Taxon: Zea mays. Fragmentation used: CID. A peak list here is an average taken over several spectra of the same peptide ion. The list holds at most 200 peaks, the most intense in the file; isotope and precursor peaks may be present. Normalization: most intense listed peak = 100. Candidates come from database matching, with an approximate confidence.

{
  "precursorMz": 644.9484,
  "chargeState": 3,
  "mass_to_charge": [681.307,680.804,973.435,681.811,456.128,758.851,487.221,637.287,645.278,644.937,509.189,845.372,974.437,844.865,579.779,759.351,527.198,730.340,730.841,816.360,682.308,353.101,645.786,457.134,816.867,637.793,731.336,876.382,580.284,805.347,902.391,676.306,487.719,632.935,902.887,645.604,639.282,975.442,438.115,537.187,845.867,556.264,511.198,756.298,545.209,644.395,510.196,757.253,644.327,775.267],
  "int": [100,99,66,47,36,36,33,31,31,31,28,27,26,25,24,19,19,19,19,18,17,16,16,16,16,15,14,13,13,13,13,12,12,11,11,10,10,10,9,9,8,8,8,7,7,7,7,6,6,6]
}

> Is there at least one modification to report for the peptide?
Yes. What should be reported: deamidation on N2 and deamidation on N4.

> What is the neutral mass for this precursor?
Neutral mass: 1931.823 Da; formula: (m/z − 1.00728) × 3.

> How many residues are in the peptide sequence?
Residues: 19.

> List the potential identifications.
- EN[+0.9840]GN[+0.9840]GVSDGKPAEEDVDAK [99%]

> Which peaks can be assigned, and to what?
676.306 -> y6; 805.347 -> y7; 876.382 -> y8; 973.435 -> y9; 487.221 -> y9(2+); 579.779 -> y11(2+); 637.287 -> y12(2+); 680.804 -> y13(2+); 730.340 -> y14(2+); 758.851 -> y15(2+); 816.360 -> y16(2+); 902.391 -> y18(2+); 775.267 -> b8; 456.128 -> b5-H2O; 757.253 -> b8-H2O; 644.937 -> p(3+); 457.134 -> b5-H2O M+1; 487.719 -> y9(2+) M+1; 580.284 -> y11(2+) M+1; 637.793 -> y12(2+) M+1; 645.278 -> p(3+) M+1; 645.604 -> p(3+) M+2; 681.307 -> y13(2+) M+1; 681.811 -> y13(2+) M+2; 682.308 -> y13(2+) M+3; 730.841 -> y14(2+) M+1; 731.336 -> y14(2+) M+2; 759.351 -> y15(2+) M+1; 816.867 -> y16(2+) M+1; 902.887 -> y18(2+) M+1; 974.437 -> y9 M+1; 975.442 -> y9 M+2

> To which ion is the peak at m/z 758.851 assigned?
The peak at m/z 758.851 is y15(2+): the last 15 residues (GVSDGKPAEEDVDAK), charge 2+.